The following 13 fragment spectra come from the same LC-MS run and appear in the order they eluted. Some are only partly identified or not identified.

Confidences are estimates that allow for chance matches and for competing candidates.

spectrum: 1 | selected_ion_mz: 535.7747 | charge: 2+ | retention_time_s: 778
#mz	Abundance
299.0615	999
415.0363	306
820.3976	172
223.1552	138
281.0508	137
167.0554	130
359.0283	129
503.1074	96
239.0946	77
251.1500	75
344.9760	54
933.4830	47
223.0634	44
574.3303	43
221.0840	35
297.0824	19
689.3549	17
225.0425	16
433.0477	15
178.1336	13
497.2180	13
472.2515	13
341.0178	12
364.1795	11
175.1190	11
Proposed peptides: {"HIMDQGK(hib)R": 0.85}
Bond coverage: 5 of 7; Neutral mass: 1069.535 Da; Residues whose order the peaks leave open: Q5-K7
Assignments:
y(1)	175.1190
y(4)	574.3303
y(5)	689.3549
y(6)	820.3976
y(7)	933.4830
b(2)	251.1500
b(4)	497.2180
b(3)-H2O	364.1795
a(2)	223.1552

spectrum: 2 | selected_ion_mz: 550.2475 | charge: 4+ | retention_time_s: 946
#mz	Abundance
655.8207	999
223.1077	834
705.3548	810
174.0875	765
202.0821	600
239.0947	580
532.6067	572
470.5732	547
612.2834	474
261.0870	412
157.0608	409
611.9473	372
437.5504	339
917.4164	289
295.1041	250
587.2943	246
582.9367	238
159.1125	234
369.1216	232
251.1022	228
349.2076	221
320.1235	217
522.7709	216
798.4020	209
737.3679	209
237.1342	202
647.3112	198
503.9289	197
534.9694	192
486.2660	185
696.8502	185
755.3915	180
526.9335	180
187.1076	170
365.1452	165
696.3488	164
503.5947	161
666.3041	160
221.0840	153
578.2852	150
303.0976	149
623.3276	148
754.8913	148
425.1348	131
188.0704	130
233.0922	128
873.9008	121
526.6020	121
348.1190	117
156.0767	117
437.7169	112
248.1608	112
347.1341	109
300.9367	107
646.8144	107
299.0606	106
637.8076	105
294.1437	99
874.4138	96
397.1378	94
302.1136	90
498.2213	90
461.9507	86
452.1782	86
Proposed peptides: {"NSYSC(triox)SVVHEGLHNHHTTK": 0.90}
Bond coverage: 15 of 18; Neutral mass: 2196.961 Da; Residues whose order the peaks leave open: N1-S2, G11-L12, T18-K19
Assignments:
y(2)	248.1608
y(3)	349.2076
y(4)	486.2660
y(5)	623.3276
y(6)	737.3679
y(7)++	437.7169
y(9)++	522.7709
y(10)++	587.2943
y(11)++	655.8207
y(11)+++	437.5504
y(12)++	705.3548
y(12)+++	470.5732
y(13)++	754.8913
y(13)+++	503.5947
y(14)++	798.4020
y(14)+++	532.6067
y(15)++	873.9008
y(15)+++	582.9367
y(16)++	917.4164
y(16)+++	611.9473
y(17)+++	666.3041
b(2)	202.0821
b(3)	365.1452
b(4)	452.1782
y(10)-H2O++	578.2852
y(11)-H2O++	646.8144
y(11)-NH3++	647.3112
y(12)-H2O++	696.3488
b(3)-H2O	347.1341
b(3)-NH3	348.1190
a(2)	174.0875
internal SV-CO	159.1125
internal SV	187.1076
internal SY-CO	223.1077
internal SY-H2O	233.0922
internal VH	237.1342
internal SY	251.1022
internal SC(triox)SV	425.1348
y(13)+++ iso1	503.9289
y(16)+++ iso1	612.2834
y(12)-H2O++ iso1	696.8502
y(13)++ iso1	755.3915

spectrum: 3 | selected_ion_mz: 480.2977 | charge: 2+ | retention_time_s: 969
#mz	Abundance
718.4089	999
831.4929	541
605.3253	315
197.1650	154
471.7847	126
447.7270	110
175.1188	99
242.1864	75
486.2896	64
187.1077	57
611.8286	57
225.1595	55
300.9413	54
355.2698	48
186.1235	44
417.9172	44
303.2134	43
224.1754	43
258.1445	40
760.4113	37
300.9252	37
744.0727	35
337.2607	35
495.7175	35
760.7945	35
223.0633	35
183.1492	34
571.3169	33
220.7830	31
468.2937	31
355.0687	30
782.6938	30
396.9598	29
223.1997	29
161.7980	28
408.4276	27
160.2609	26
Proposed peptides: {"KLLSK(hib)ER": 0.55, "KLLLSTER": 0.30}
The fragments do not clearly separate these candidates.
Neutral mass: 958.581 Da
Assignments (first sequence):
y(1)	175.1188
y(4)	605.3253
y(5)	718.4089
y(6)	831.4929
b(2)	242.1864
b(3)	355.2698
b(2)-H2O	224.1754
b(2)-NH3	225.1595
b(3)-H2O	337.2607
parent-NH3++	471.7847

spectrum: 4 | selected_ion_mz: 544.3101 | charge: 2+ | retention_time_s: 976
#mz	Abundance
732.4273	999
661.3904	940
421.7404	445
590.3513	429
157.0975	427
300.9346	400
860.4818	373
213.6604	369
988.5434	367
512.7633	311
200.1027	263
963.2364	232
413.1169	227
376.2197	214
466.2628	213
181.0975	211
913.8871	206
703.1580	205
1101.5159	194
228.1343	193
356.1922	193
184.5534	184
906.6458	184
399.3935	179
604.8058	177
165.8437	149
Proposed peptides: {"VGAQAAK(hib)SAAK": 0.90}
Bond coverage: 7 of 10; Neutral mass: 1086.606 Da; Residues whose order the peaks leave open: S8-K11
Assignments:
y(4)	376.2197
y(5)	590.3513
y(6)	661.3904
y(7)	732.4273
y(8)	860.4818
y(9)++	466.2628
y(10)	988.5434
b(2)	157.0975
b(3)	228.1343
b(4)	356.1922
y(8)-H2O++	421.7404
internal AQ	200.1027

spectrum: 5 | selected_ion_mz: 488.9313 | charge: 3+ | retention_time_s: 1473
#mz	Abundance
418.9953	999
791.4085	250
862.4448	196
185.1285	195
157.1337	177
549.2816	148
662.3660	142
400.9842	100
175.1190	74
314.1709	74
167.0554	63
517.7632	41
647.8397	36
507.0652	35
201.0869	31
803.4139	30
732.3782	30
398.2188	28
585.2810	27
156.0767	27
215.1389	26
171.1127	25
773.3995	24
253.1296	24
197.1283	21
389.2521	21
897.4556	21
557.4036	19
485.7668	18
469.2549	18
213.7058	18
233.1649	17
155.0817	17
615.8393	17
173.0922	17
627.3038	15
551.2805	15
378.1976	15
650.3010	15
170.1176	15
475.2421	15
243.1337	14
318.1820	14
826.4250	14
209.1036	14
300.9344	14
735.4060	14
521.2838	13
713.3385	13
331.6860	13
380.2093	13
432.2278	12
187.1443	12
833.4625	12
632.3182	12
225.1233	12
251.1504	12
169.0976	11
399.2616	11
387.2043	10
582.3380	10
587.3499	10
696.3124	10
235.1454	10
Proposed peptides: {"GIFIHAIQGM(ox)KPH": 0.90}
Bond coverage: 9 of 12; Neutral mass: 1463.772 Da; Termini: one end was not made by the enzyme; Residues whose order the peaks leave open: G1-I2, G9-K11
Assignments:
y(1)	156.0767
y(2)	253.1296
y(5)	585.2810
y(6)	713.3385
y(7)	826.4250
y(8)	897.4556
y(9)++	517.7632
y(11)++	647.8397
y(11)+++	432.2278
b(2)	171.1127
b(3)	318.1820
y(5)-CH4SO	521.2838
y(6)-NH3	696.3124
y(8)-CH4SO	833.4625
y(9)-CH4SO++	485.7668
y(11)-CH4SO++	615.8393

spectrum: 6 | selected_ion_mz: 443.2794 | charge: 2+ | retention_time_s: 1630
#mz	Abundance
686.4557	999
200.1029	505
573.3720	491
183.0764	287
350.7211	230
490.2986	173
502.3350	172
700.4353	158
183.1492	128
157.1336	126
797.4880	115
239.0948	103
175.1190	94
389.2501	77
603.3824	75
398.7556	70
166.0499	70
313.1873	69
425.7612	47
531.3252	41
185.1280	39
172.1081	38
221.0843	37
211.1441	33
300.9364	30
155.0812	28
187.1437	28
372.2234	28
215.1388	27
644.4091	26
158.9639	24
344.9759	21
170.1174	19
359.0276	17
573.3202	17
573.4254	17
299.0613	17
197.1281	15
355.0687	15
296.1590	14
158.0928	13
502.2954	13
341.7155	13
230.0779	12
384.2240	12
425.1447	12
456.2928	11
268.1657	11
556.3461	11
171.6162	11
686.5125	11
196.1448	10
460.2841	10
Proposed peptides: {"AQLALK(hib)R": 0.90}
Bond coverage: 5 of 6; Neutral mass: 884.544 Da; Residues whose order the peaks leave open: A1-Q2
Assignments:
y(1)	175.1190
y(2)	389.2501
y(3)	502.3350
y(4)	573.3720
y(5)	686.4557
b(2)	200.1029
b(3)	313.1873
b(4)	384.2240
y(1)-NH3	158.0928
y(2)-NH3	372.2234
y(4)-NH3	556.3461
y(6)-NH3	797.4880
b(2)-NH3	183.0764
b(3)-NH3	296.1590
a(2)	172.1081
internal LA-CO	157.1336
internal LA	185.1280

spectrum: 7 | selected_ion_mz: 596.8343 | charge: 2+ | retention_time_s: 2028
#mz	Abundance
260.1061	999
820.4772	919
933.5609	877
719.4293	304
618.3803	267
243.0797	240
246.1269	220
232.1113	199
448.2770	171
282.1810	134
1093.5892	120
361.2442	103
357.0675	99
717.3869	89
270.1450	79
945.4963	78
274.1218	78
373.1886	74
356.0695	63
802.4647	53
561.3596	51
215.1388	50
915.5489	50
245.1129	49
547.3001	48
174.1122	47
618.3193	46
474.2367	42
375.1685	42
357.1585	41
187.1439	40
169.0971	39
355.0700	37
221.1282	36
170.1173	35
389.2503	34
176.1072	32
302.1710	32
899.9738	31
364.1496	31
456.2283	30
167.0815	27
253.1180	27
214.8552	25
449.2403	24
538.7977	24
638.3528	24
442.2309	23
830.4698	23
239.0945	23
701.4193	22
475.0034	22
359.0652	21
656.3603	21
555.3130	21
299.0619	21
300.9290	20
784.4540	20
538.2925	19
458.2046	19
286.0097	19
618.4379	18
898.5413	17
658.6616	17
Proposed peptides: {"VC(cam)ITTGLSK(hib)K": 0.85}
Bond coverage: 8 of 9; Neutral mass: 1191.654 Da; Residues whose order the peaks leave open: K9-K10
Assignments:
y(2)	361.2442
y(3)	448.2770
y(4)	561.3596
y(5)	618.3803
y(6)	719.4293
y(7)	820.4772
y(8)	933.5609
y(9)	1093.5892
y(9)++	547.3001
b(2)	260.1061
b(3)	373.1886
b(4)	474.2367
y(6)-H2O	701.4193
y(7)-H2O	802.4647
y(8)-H2O	915.5489
y(9)-H2O++	538.2925
b(4)-H2O	456.2283
a(2)	232.1113
internal IT-CO	187.1439
internal IT	215.1388
internal C(cam)I-CO	246.1269
internal C(cam)I	274.1218
internal SK(hib)	302.1710
internal C(cam)IT-H2O	357.1585
internal C(cam)IT	375.1685
y(9)-H2O++ iso1	538.7977

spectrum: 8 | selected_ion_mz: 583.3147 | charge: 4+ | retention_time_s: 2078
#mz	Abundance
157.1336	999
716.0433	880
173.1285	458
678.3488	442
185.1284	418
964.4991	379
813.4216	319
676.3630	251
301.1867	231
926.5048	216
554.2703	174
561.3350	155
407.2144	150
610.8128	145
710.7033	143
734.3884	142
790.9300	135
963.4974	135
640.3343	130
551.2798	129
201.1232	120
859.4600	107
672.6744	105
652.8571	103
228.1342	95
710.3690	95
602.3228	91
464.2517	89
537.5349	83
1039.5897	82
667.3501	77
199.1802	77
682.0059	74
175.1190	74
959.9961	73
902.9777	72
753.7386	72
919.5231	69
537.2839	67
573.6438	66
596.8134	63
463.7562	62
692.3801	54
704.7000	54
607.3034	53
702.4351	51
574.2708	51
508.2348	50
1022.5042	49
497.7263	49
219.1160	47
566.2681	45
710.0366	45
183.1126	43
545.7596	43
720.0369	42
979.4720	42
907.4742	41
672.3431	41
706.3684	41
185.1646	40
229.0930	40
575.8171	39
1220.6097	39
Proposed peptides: {"ALLNNSHLYHQILHDTK(hib)AR": 0.85}
Bond coverage: 15 of 18; Neutral mass: 2329.230 Da; Residues whose order the peaks leave open: H10-Q11, T16-A18
Assignments:
y(1)	175.1190
y(4)	561.3350
y(5)	676.3630
y(6)	813.4216
y(6)++	407.2144
y(7)	926.5048
y(7)++	463.7562
y(8)	1039.5897
y(10)++	652.8571
y(11)++	734.3884
y(12)++	790.9300
y(13)++	859.4600
y(14)++	902.9777
y(14)+++	602.3228
y(15)++	959.9961
y(15)+++	640.3343
y(16)+++	678.3488
y(17)+++	716.0433
y(17)++++	537.2839
y(18)+++	753.7386
b(2)	185.1284
y(9)-NH3++	575.8171
a(2)	157.1336
internal LN	228.1342
internal NN	229.0930
y(17)++++ iso1	537.5349

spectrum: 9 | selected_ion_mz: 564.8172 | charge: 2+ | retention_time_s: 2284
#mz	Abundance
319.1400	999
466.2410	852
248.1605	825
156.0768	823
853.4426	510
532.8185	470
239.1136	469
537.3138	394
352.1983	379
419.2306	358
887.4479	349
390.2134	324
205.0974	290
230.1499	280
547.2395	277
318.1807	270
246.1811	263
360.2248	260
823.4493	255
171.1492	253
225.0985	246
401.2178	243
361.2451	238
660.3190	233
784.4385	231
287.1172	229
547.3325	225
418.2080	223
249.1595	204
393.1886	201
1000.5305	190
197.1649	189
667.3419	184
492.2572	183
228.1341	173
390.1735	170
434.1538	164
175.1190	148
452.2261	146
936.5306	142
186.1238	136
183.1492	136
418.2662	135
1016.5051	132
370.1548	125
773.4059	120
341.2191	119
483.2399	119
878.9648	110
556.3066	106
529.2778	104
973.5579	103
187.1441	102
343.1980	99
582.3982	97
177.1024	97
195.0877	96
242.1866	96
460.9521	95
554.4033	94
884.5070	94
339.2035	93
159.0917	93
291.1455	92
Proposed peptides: {"KLNLILM(ox)MH": 0.95}
Bond coverage: 8 of 8; Neutral mass: 1127.620 Da; Termini: one end was not made by the enzyme; Residues whose order the peaks leave open: none
Assignments:
y(1)	156.0768
y(2)	287.1172
y(3)	434.1538
y(4)	547.2395
y(5)	660.3190
y(6)	773.4059
y(7)	887.4479
y(8)	1000.5305
b(2)	242.1866
b(5)	582.3982
b(8)	973.5579
y(3)-CH4SO	370.1548
y(4)-CH4SO	483.2399
y(7)-CH4SO	823.4493
y(8)-CH4SO	936.5306
y(8)-NH3++	492.2572
b(3)-NH3	339.2035
a(5)	554.4033
parent-CH4SO++	532.8185
parent-NH3++	556.3066

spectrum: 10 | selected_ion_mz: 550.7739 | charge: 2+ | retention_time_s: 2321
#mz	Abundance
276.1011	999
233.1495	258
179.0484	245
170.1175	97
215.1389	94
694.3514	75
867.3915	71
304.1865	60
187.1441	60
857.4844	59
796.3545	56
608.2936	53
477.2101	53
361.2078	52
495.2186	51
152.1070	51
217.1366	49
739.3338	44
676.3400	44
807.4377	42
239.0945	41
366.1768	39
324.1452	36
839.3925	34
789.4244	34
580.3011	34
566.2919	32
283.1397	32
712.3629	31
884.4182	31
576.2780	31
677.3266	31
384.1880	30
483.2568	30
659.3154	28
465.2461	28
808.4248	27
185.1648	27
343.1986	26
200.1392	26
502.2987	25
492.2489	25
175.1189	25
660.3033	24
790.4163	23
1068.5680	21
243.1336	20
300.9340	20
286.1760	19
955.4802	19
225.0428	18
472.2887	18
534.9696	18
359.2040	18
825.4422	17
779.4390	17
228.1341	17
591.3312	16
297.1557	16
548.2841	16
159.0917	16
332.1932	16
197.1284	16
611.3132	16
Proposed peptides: {"QPANTVTIPC(cam)": 0.99}
Bond coverage: 5 of 9; Neutral mass: 1099.533 Da; Termini: one end was not made by the enzyme; Residues whose order the peaks leave open: Q1-A3, N4-V6
Assignments:
y(1)	179.0484
y(2)	276.1011
b(3)	297.1557
b(6)	611.3132
b(7)	712.3629
b(8)	825.4422
b(5)-NH3	495.2186
b(7)-H2O	694.3514
b(8)-H2O	807.4377
b(8)-NH3	808.4248
internal TI-CO	187.1441
internal TI-H2O	197.1284
internal TI	215.1389
internal PAN	283.1397
internal PANT	384.1880
internal PANTV	483.2568

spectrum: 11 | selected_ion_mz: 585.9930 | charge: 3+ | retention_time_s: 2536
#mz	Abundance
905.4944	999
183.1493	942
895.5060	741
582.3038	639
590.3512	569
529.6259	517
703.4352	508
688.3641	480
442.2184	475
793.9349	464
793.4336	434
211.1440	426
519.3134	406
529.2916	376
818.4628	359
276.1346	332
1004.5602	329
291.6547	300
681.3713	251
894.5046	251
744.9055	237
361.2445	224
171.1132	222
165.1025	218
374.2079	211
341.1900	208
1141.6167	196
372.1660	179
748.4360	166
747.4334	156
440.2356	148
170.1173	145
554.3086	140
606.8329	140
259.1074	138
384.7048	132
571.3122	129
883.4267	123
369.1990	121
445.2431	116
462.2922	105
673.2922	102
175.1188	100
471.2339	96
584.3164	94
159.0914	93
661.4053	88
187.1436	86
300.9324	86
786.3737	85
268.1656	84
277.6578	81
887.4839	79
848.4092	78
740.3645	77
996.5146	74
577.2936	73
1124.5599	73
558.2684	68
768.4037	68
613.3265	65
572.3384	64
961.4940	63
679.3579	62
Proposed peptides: {"GIPLYAHVSDLAGTK(hib)K": 0.90}
Bond coverage: 13 of 15; Neutral mass: 1754.957 Da; Residues whose order the peaks leave open: G1-I2, K15-K16
Assignments:
y(2)	361.2445
y(3)	462.2922
y(4)	519.3134
y(5)	590.3512
y(6)	703.4352
y(7)	818.4628
y(8)	905.4944
y(9)	1004.5602
y(10)	1141.6167
y(10)++	571.3122
y(11)++	606.8329
y(12)++	688.3641
y(13)++	744.9055
y(14)++	793.4336
y(14)+++	529.2916
b(2)	171.1132
b(3)	268.1656
y(5)-H2O	572.3384
y(8)-H2O	887.4839
y(12)-H2O++	679.3579
internal YAH	372.1660
internal PLY	374.2079
internal PLYA	445.2431
internal YAHV	471.2339
internal PLYAH	582.3038
internal PLYAHV	681.3713
y(14)+++ iso1	529.6259
y(14)++ iso1	793.9349

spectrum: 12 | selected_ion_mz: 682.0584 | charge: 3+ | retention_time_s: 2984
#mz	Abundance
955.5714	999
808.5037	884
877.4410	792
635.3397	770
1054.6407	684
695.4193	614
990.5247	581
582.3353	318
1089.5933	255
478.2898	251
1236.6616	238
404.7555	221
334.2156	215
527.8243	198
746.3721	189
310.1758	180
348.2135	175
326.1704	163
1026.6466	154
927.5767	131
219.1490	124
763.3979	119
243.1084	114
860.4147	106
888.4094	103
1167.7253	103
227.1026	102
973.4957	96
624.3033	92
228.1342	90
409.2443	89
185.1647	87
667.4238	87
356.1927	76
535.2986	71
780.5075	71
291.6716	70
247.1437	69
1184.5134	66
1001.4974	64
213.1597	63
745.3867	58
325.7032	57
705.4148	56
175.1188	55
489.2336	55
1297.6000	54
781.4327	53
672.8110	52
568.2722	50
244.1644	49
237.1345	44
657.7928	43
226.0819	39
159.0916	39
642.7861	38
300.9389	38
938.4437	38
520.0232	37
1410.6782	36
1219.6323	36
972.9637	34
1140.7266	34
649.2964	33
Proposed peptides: {"RPK(hib)NILFVINQPEVYK": 0.90}
Bond coverage: 10 of 15; Neutral mass: 2043.153 Da; Residues whose order the peaks leave open: R1-N4, P12-E13, Y15-K16
Assignments:
y(2)	310.1758
y(3)	409.2443
y(5)	635.3397
y(6)	763.3979
y(7)	877.4410
y(8)	990.5247
y(9)	1089.5933
y(10)	1236.6616
b(4)	582.3353
b(4)++	291.6716
b(5)	695.4193
b(5)++	348.2135
b(6)	808.5037
b(6)++	404.7555
b(7)	955.5714
b(7)++	478.2898
b(8)	1054.6407
b(8)++	527.8243
b(9)	1167.7253
b(11)++	705.4148
y(6)-H2O	745.3867
y(6)-NH3	746.3721
y(7)-NH3	860.4147
y(8)-NH3	973.4957
y(10)-NH3	1219.6323
b(2)-NH3	237.1345
a(5)	667.4238
a(6)	780.5075
a(7)	927.5767
a(8)	1026.6466
internal VI-CO	185.1647
internal VI	213.1597
internal FV-CO	219.1490
internal PE	227.1026
internal NI	228.1342
internal NQ	243.1084
internal FV	247.1437
internal PEV	326.1704
internal INQ	356.1927
internal PEVY	489.2336

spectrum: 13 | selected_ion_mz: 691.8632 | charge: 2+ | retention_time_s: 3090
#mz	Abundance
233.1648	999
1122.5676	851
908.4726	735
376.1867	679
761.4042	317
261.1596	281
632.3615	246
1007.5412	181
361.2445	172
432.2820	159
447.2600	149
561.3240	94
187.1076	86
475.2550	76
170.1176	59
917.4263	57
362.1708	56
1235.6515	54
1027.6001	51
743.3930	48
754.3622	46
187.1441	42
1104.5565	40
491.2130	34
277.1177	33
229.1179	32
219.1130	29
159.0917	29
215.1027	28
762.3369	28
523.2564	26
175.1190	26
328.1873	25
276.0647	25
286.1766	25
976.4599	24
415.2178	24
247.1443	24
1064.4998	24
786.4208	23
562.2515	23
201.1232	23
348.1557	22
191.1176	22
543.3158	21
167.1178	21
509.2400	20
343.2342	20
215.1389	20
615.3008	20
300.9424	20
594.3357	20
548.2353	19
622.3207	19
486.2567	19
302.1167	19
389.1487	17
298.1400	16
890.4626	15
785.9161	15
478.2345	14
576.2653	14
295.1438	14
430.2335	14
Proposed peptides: {"FIDVFEAEAK(hib)K": 0.65, "FIDVFEAEAKK(hib)": 0.25}
The doubt is over which residue is modified.
Neutral mass: 1381.712 Da
Assignments (first sequence):
y(2)	361.2445
y(3)	432.2820
y(4)	561.3240
y(5)	632.3615
y(6)	761.4042
y(7)	908.4726
y(8)	1007.5412
y(9)	1122.5676
y(10)	1235.6515
b(2)	261.1596
b(3)	376.1867
b(4)	475.2550
b(5)	622.3207
y(2)-H2O	343.2342
y(4)-H2O	543.3158
y(6)-H2O	743.3930
y(7)-H2O	890.4626
y(9)-H2O	1104.5565
a(2)	233.1648
a(4)	447.2600
internal DV-CO	187.1076
internal ID-CO	201.1232
internal DV	215.1027
internal ID	229.1179
internal VF	247.1443
internal FE	277.1177
internal AK(hib)	286.1766
internal IDV	328.1873
internal FEA	348.1557
internal DVF	362.1708
internal EAK(hib)	415.2178
internal AEAK(hib)	486.2567
internal DVFE	491.2130

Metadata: Sample details: organism: Botrytis cinerea; strain: B05.10; material: mycelium; genotype: wild type; medium: YEPD; extract: anti-lactyllysine enriched tryptic peptides. The digesting enzyme was trypsin. Data were collected with HCD fragmentation on Q Exactive HF.